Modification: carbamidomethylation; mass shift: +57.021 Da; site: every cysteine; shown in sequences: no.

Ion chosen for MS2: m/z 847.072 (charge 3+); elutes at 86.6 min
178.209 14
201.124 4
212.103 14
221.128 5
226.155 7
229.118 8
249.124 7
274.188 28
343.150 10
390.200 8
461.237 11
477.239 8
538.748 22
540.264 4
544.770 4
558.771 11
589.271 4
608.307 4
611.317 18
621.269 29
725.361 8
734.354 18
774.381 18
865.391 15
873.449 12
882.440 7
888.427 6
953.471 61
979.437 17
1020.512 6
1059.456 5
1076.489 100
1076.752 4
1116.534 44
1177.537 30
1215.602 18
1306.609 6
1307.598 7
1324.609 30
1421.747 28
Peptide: VENPKADAGAYVFTPNMICAGGEK, almost certain, 99%
Modifications: only the fixed ones
Explained intensity: 75%
Observed mass: 2538.194 Da
Peak annotations: y10 (1076.489), b10 (953.471), b11 (1116.534), y12 (1324.609), y11 (1177.537), y6 (621.269), y10(2+) (538.748), y7 (734.354), b12 (1215.602), y9 (979.437), y8 (865.391), internal-NP (212.103), y5 (461.237), b11(2+) (558.771), b10(2+) (477.239), b2 (229.118), y4 (390.200), b9 (882.440), internal-FT (249.124), internal-PK (226.155), y12-18 (1306.609), internal-FT-28 (221.128), y10-17 (1059.456), y11(2+) (589.271), a2 (201.124), b12(2+) (608.307)

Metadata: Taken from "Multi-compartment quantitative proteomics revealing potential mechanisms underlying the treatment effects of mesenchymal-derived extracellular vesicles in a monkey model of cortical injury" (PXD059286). Sample origin: Macaca mulatta. The sample: material: depleted plasma; health: cortical injury of primary motor cortex; time: 14 days after injury (before second infusion). The protein sample was treated with trypsin for digestion. Fragmentation was carried out by HCD, with Orbitrap Fusion Lumos as the instrument.